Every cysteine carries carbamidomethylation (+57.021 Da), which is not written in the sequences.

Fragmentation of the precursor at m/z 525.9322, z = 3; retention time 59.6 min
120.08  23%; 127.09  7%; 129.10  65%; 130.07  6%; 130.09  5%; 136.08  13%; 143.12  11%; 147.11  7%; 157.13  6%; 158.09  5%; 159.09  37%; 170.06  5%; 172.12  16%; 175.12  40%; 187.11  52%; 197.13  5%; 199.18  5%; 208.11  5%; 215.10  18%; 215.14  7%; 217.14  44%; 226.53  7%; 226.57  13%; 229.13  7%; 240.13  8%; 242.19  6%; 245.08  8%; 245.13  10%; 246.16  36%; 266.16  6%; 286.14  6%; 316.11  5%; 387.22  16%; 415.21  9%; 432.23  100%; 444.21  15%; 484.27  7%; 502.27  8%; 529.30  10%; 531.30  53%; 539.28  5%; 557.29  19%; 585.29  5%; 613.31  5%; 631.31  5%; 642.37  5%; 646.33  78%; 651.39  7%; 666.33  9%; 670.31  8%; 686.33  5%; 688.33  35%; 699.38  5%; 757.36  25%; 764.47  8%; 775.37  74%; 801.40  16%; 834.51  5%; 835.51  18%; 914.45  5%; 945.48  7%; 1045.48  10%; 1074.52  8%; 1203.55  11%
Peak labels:
158.09 y1-NH3
159.09 Imm-W
175.12 y1
187.11 int. N[Deamidated]V-CO
208.11 y3-NH3²⁺
215.10 int. N[Deamidated]V
217.14 a2
229.13 y2-NH3
242.19 int. LK
245.08 int. EN[Deamidated]
245.13 b2
246.16 y2
266.16 y4²⁺
316.11 int. EEG
415.21 y3-NH3
432.23 y3
444.21 int. KEEG
502.27 b4
531.30 y4
631.31 b5
646.33 y5
666.33 y11²⁺
670.31 b6-H2O
688.33 b6
757.36 y6-H2O
775.37 y6
945.48 y8
1045.48 b9
1074.52 y9
1203.55 y10
Peptide matches:
  MLKEEGIEN[Deamidated]VWAR - 99%
Molecular formula: C69H110N18O22S | Monoisotopic mass: 1574.7763 Da | Explained intensity: 67% | Source protein: Serine-pyruvate aminotransferase/archaeal aspartate aminotransferase (Ferpe_0342, H9UAE0) | Protein positions: 252-264 | Species: Fervidobacterium pennivorans | Measured neutral mass: 1574.775 Da

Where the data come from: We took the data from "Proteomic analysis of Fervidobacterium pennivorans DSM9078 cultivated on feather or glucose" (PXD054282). This one is from Fervidobacterium pennivorans DSM 9078. Conditions of this sample: strain: DSM 9078; genome: CP003260. The digestion used trypsin. The instrument used was Orbitrap Exploris 480.